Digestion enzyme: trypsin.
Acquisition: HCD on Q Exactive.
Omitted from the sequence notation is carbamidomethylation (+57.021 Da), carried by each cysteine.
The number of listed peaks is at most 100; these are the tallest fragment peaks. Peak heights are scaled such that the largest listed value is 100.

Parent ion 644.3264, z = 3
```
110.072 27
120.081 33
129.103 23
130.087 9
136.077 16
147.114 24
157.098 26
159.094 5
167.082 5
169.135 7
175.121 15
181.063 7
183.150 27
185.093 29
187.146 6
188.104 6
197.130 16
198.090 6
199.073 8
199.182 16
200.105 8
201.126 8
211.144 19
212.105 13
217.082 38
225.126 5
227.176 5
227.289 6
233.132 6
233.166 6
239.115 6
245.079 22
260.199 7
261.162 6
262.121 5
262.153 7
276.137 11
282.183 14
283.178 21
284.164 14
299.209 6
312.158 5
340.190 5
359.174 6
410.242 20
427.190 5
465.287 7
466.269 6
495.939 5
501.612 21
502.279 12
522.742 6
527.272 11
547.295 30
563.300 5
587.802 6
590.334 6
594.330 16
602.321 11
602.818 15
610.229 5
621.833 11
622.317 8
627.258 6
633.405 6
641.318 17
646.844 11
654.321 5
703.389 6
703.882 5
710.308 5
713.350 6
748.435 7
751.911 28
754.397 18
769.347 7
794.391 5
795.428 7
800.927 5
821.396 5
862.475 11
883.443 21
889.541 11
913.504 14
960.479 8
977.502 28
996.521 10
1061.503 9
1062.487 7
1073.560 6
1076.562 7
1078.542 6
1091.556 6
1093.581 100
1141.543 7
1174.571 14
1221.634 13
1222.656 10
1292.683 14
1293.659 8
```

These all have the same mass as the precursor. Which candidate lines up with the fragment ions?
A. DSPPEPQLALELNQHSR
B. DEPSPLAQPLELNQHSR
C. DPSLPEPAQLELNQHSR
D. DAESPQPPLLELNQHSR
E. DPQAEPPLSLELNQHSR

Candidate B, DEPSPLAQPLELNQHSR. Match counts for b and y ions: 9 for A, 17 for B, 10 for C, 8 for D and 8 for E.

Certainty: 99%
Assigned peaks:
110.07 → immonium H
175.12 → y1
200.11 → y3++
217.08 → a2
245.08 → b2
262.15 → y2
282.18 → internal PLA
312.16 → y5-H2O++
340.19 → internal PLE
410.24 → internal PLAQ
466.27 → internal PSPLA
527.27 → y4
547.30 → y9++
594.33 → internal PSPLAQ
602.32 → y10-H2O++
602.82 → y10-NH3++
641.32 → y5
646.84 → y11++
703.39 → y12++
751.91 → y13++
754.40 → y6
795.43 → y14++
883.44 → y7
996.52 → y8
1076.56 → y9-NH3
1093.58 → y9
1221.63 → y10
1292.68 → y11